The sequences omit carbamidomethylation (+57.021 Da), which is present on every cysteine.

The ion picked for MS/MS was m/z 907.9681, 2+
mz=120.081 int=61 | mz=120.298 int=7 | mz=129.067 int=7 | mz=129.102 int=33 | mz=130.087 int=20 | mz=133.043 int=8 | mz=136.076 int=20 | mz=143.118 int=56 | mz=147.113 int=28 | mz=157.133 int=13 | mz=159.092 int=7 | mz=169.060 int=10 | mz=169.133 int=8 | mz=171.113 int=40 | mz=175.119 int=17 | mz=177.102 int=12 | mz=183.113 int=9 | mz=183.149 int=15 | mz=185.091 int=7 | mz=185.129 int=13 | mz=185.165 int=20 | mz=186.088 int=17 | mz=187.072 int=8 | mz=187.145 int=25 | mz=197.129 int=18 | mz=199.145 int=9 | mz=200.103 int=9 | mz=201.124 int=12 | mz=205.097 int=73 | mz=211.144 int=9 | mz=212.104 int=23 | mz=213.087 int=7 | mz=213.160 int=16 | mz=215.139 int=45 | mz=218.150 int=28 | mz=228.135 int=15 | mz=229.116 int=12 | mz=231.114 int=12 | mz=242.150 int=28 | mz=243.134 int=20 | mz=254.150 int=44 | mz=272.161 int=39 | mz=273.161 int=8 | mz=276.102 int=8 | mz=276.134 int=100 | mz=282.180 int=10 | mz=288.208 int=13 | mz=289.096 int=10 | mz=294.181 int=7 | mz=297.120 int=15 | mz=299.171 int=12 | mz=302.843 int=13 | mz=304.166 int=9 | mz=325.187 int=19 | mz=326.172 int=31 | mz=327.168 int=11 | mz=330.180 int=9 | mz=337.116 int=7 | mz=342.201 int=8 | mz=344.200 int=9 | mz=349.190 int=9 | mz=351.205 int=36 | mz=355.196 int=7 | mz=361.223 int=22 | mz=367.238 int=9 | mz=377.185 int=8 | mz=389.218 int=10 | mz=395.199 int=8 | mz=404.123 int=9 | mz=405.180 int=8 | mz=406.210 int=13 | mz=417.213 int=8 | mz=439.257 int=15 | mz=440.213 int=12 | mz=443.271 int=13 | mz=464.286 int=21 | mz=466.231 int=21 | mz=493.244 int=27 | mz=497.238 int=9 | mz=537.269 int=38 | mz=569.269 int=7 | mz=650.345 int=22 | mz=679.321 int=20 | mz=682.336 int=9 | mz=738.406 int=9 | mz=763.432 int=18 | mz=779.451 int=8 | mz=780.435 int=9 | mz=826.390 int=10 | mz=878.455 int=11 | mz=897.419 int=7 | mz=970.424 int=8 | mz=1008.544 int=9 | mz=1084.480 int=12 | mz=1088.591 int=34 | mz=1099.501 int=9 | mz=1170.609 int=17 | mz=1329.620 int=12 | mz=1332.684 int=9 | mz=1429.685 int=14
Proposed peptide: GLQGQENPLDIIADGFK
How sure: confident
PTMs: none
Elemental formula: C80H127N21O27
Precursor error: +0.3 ppm
Intensity explained: 31%
Backbone bonds with an ion: 11 of 16
Stretches of unproven order: G1-L2, G4-N7, P8-L9
Fragment ions:
mz,ion
120.08,imm. F
143.12,a2
171.11,b2
537.27,y5
351.21,y3
1088.59,y10
129.10,y1-H2O
326.17,internal PLD
147.11,y1
650.35,y6
466.23,y4
130.09,y1-NH3
325.19,internal NPL
763.43,y7
439.26,internal PLDI
440.21,internal NPLD
299.17,b3
878.46,y8
1332.68,b13-NH3
342.20,internal LDI
294.18,y2

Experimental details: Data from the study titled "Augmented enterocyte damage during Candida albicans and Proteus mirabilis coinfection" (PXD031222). The study's record names Candida albicans and Proteus mirabilis HI4320. Recorded for this sample: strain: HI4320; medium: KBM cell culture medium; treatment: none (unconditioned medium); time: 5 h. Protease used: trypsin. Instrument used: Q Exactive HF.